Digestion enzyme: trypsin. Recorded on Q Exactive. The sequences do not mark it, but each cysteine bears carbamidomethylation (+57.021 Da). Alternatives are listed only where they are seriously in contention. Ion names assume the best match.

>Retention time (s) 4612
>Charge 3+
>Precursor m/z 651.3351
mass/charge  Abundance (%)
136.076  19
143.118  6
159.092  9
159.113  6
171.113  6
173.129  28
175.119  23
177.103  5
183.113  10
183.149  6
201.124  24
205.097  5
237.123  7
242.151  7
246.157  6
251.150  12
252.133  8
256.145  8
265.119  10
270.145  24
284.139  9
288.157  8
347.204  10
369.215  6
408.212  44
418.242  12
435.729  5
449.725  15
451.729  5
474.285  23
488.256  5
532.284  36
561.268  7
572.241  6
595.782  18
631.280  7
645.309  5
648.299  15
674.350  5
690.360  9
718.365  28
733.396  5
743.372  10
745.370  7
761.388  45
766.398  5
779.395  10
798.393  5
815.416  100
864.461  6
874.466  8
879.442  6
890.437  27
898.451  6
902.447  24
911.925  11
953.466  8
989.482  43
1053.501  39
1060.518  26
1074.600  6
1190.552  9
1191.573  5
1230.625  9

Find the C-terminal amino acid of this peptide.
Arginine, symbol R.

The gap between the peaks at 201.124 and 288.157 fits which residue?
The gap amounts to 87.033; the matching residue is serine (S) at residue mass 87.032.

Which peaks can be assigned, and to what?
y7+ (815.416) | b8-H2O+ (761.388) | y7++ (408.212) | y9+ (989.482) | y5+ (532.284) | a2+ (173.129) | y6+ (718.365) | y10+ (1060.518) | b3-H2O+ (270.145) | y8+ (902.447) | b2+ (201.124) | y1+ (175.119) | imm. Y (136.076) | y4+ (418.242) | y3+ (347.204) | TY internal (265.119) | b2-H2O+ (183.113) | b8+ (779.395) | imm. W (159.092) | PW internal (284.139) | y12+ (1230.625) | PW-CO internal (256.145) | b9-H2O+ (874.466) | b3+ (288.157) | AGL internal (242.151) | TY-CO internal (237.123) | b4-H2O+ (369.215) | GL internal (171.113) | y2+ (246.157) | GL-CO internal (143.118) | y8++ (451.729) | y7-NH3+ (798.393)

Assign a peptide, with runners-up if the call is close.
{"VTSVTYAGLASSPWNATAR": 0.99}
Another precursor seems to contribute: KGFEADLHYEATDWLR [z=3] - y3+ (474.285) | b6+ (648.299) | y5+ (690.360) | y7+ (890.437) | y8+ (1053.501) | b10+ (1190.552)